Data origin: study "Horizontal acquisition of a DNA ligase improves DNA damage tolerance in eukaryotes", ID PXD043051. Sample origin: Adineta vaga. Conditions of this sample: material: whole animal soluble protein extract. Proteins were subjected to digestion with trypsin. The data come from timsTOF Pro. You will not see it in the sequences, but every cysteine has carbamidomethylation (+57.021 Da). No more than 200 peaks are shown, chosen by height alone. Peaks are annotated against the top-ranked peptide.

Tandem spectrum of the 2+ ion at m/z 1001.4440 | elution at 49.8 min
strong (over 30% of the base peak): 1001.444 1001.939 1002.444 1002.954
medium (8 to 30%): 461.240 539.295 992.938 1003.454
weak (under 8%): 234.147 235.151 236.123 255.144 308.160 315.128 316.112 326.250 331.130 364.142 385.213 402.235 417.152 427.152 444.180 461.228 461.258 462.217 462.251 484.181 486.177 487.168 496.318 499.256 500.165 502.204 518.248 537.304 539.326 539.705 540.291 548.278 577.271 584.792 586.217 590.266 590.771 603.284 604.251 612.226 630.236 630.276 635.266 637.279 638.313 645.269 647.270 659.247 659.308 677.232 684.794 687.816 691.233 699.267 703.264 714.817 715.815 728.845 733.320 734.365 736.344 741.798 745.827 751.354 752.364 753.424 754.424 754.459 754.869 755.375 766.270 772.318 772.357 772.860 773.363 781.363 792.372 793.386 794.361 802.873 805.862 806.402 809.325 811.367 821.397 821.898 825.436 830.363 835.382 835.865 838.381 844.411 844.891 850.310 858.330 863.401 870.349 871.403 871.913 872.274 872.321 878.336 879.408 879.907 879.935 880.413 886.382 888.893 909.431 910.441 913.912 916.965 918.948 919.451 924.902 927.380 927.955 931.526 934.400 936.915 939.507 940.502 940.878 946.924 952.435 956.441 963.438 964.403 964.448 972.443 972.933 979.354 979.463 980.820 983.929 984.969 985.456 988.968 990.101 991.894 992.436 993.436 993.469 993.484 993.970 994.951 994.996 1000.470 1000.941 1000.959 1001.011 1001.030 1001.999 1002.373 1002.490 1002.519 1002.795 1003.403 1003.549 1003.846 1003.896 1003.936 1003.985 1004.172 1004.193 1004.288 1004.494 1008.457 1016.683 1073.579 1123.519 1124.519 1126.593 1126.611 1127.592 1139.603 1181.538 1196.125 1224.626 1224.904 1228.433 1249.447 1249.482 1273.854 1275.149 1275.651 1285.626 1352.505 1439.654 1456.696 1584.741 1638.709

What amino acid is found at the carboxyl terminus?
K, that is, lysine.

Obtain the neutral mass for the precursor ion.
2000.873 Da, i.e. (m/z − 1.00728) × 2.

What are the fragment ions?
- y2, 234.147
- y4, 402.235
- y5, 539.295
- y7, 753.424
- y8, 939.507
- y10, 1285.626
- y12++, 751.354
- y15++, 879.408
- y16++, 936.915
- b3, 316.112
- b4, 444.180
- b6, 630.236
- b10, 1249.447
- y4-NH3, 385.213
- y8-H2O++, 461.258
- y14-NH3++, 835.382
- b4-NH3, 427.152
- b6-H2O, 612.226
- b7-H2O, 699.267
- precursor-H2O++, 992.436
- precursor-NH3++, 992.938
- precursor++, 1001.444
- y7 iso1, 754.424
- y15++ iso1, 879.907
- y15++ iso2, 880.413
- y8 iso1, 940.502
- precursor-NH3++ iso1, 993.436
- precursor++ iso1, 1001.939
- precursor++ iso2, 1002.444

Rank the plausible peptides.
EDAQGESCWWTIHPASK
ID confidence: 99%